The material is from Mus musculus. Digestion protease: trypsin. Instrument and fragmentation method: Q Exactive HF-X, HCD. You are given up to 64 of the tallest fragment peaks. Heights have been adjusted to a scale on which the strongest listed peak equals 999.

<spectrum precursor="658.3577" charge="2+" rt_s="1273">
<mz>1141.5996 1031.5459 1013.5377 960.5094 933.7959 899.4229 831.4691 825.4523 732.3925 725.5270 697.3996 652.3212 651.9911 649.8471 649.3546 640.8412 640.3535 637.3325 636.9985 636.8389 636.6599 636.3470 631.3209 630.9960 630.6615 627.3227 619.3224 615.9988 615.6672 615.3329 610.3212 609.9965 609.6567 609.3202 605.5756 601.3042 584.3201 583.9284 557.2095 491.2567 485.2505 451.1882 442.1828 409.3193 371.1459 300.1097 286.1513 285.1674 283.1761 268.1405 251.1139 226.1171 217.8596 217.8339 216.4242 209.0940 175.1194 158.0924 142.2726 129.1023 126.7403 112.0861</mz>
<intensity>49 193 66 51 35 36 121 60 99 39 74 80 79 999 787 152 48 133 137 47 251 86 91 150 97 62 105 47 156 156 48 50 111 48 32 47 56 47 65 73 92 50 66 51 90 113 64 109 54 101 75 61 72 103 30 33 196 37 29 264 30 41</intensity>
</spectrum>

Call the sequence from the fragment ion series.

Precursor neutral mass is 1314.701 Da (m/z 658.3577, charge state 2+).

y series, reading in from the C-terminus, initial value water plus a proton (19.018):
y1 175.1194: +156.1016 = R
y(n) 491.2567: +316.1373 = a gap (residues unknown)
y(n) 619.3224: +128.0657 = Q
y(n) 732.3925: +113.0701 = L/I
y(n) 831.4691: +99.0766 = V
y(n) 960.5094: +129.0403 = E
y(n) 1031.5459: +71.0365 = A
Step from the last y ion to MH+: 284.16 = possibly Q + R (order not shown)

b-ion ladder, read starting at the N-terminus, from a single proton (1.007):
b2 285.1674: +284.1601 = possibly Q + R (order not shown)
b4 485.2505: +200.0831 = possibly A + E (order not shown)
b5 584.3201: +99.0696 = V
b6 697.3996: +113.0795 = L/I
b7 825.4523: +128.0527 = Q
b9 1013.5377: +188.0854 = possibly S + T (order not shown)
b10 1141.5996: +128.0619 = Q
Difference between MH+ less water and the last b ion: 156.10 = R

From these steps alone: (284.1601 Da)AEVLQ(188.0854 Da)QR. L = Leu or Ile.

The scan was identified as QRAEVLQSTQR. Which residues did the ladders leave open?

284.1601 = QR (calculated 284.160)
188.0854 = ST (calculated 188.080)
Its calculated mass is 1314.700 Da, and the precursor gives 1314.701.

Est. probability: 99%
Peak identities: {"112.0861": "imm. R-NH3", "158.0924": "y1-NH3", "175.1194": "y1", "268.1405": "b2-NH3", "285.1674": "b2", "286.1513": "y2-NH3", "485.2505": "b4", "491.2567": "y4", "584.3201": "b5", "601.3042": "y5-H2O", "619.3224": "y5", "649.3546": "prec-H2O 2+", "649.8471": "prec-NH3 2+", "697.3996": "b6", "732.3925": "y6", "825.4523": "b7", "831.4691": "y7", "960.5094": "y8", "1013.5377": "b9", "1031.5459": "y9", "1141.5996": "b10"}